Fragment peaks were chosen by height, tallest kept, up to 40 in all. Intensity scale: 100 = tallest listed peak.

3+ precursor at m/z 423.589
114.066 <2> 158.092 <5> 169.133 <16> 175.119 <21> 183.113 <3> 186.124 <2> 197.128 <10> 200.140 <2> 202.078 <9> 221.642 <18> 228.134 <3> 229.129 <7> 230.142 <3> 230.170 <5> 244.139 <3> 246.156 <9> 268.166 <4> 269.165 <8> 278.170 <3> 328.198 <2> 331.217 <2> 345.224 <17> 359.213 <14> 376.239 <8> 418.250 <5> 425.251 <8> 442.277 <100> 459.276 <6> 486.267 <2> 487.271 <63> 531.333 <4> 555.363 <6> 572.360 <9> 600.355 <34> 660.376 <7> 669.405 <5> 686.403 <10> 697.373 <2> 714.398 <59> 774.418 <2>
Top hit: (tmt)-EQLNIPVAR
Confidence: 99%
Mods: a TMT 6/10/11-plex tag on the N-terminus
Elemental formula: C53[13C]4H98N15[15N]O16
Calculated mass: 1267.7451 Da
Intensity explained: 88%
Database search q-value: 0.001
Measured neutral mass: 1267.745 Da
Interpreted peaks:
114.066 <2> [?] 158.092 <5> [y1-NH3] 169.133 <16> [int PV-CO] 175.119 <21> [y1] 183.113 <3> [?] 186.124 <2> [?] 197.128 <10> [int PV] 200.140 <2> [int LN-CO] 202.078 <9> [?] 221.642 <18> [y4^2] 228.134 <3> [int LN] 229.129 <7> [y2-NH3] 230.142 <3> [?] 230.170 <5> [tag ion] 244.139 <3> [?] 246.156 <9> [y2] 268.166 <4> [int PVA] 269.165 <8> [?] 278.170 <3> [?] 328.198 <2> [y3-NH3] 331.217 <2> [a1] 345.224 <17> [y3] 359.213 <14> [b1] 376.239 <8> [?] 418.250 <5> [?] 425.251 <8> [y4-NH3] 442.277 <100> [y4] 459.276 <6> [a2] 486.267 <2> [?] 487.271 <63> [b2] 531.333 <4> [?] 555.363 <6> [y5] 572.360 <9> [a3] 600.355 <34> [b3] 660.376 <7> [?] 669.405 <5> [y6] 686.403 <10> [a4] 697.373 <2> [b4-NH3] 714.398 <59> [b4] 774.418 <2> [?]

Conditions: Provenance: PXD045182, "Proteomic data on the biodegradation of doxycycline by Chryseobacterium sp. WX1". The sample was obtained from Chryseobacterium sp. P567. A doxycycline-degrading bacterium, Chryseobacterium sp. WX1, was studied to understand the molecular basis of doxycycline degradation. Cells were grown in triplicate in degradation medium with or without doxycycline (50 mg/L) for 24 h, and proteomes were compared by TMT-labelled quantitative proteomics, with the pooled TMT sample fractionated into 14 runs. Experimental condition: strain: WX1; material: cells; time: 24 h; medium: doxycycline degradation medium. Protein digestion was performed with trypsin. Acquired on Orbitrap Exploris 480 with HCD.